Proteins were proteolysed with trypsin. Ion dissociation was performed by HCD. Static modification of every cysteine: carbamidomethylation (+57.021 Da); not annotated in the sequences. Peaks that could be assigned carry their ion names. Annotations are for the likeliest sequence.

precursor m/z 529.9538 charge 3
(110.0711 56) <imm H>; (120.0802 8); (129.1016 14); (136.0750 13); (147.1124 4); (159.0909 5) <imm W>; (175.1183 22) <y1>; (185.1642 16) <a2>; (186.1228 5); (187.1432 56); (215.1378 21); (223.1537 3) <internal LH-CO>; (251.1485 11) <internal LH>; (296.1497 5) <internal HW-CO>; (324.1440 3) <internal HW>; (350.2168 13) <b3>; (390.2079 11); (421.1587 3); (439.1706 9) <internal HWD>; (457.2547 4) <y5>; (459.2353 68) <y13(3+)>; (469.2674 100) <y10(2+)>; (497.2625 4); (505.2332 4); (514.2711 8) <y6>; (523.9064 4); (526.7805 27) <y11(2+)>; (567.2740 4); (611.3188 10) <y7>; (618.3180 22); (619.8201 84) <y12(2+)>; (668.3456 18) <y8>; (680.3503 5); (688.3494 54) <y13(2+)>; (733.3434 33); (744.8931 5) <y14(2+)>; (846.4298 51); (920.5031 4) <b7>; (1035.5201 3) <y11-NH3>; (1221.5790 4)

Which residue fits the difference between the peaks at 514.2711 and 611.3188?
The distance between the peaks is 97.0477, which fits the residue mass of proline (P), 97.0528.

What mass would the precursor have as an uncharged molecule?
The neutral mass is 1586.840 Da, from (m/z − 1.00728) × 3.

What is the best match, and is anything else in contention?
VLHWDLRGPGGGPAR
Estimated confidence: firm, 99%